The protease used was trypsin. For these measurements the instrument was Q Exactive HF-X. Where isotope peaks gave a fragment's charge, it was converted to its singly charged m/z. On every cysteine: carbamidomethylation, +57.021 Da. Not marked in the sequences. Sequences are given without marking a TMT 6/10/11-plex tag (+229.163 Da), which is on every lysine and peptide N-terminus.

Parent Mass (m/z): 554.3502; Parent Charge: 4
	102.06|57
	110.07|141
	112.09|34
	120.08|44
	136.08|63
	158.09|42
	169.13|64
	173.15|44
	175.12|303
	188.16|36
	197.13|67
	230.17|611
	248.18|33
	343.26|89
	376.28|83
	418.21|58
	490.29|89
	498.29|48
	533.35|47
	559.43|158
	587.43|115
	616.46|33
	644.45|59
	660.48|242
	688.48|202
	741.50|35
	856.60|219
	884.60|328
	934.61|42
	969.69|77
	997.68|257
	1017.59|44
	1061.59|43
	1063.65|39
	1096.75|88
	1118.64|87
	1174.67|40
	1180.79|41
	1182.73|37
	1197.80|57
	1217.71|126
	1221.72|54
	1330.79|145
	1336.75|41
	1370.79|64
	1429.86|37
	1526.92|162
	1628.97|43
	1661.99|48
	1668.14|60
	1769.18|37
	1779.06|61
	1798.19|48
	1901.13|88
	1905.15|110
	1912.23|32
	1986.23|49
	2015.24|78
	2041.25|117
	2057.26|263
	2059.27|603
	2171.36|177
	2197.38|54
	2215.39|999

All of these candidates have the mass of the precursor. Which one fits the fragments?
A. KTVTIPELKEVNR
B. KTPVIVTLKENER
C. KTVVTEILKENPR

Result: B, KTPVIVTLKENER. b and y ions with a match: 4 for A, 15 for B and 4 for C.

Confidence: 99%
Annotation: 102.06 [E immonium] | 112.09 [R-NH3 immonium] | 158.09 [y1-NH3] | 175.12 [y1] | 230.17 [intact tag] | 418.21 [y3] | 559.43 [a1] | 587.43 [b1] | 660.48 [a2] | 688.48 [b2] | 856.60 [a4] | 884.60 [b4] | 969.69 [a5] | 997.68 [b5] | 1017.59 [y6] | 1096.75 [b6] | 1118.64 [y7] | 1197.80 [b7] | 1217.71 [y8] | 1330.79 [y9] | 1429.86 [y10] | 1526.92 [y11] | 1668.14 [b9]